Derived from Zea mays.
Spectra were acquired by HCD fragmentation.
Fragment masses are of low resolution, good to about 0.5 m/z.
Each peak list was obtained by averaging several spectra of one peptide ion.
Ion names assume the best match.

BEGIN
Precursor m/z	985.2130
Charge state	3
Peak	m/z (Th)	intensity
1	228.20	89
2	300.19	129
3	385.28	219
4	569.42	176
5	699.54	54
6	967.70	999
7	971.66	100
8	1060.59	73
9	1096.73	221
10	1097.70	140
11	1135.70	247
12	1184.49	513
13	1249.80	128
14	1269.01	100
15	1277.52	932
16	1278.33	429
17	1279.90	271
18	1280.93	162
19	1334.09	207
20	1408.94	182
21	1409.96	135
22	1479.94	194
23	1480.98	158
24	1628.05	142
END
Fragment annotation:
y(9)	967.70
y(24)++	1277.52
y(22)++	1184.49
y(12)	1279.90
y(3)	385.28
y(25)++ or b(26)++	1334.09
y(14)	1479.94
y(13)	1408.94
y(5)	569.42
y(12) 13C	1280.93
y(14) 13C	1480.98
y(13) 13C	1409.96
Matches:
#1 SSILGEVDVNLAEFAEALKPTSIALPLR: probable, 90%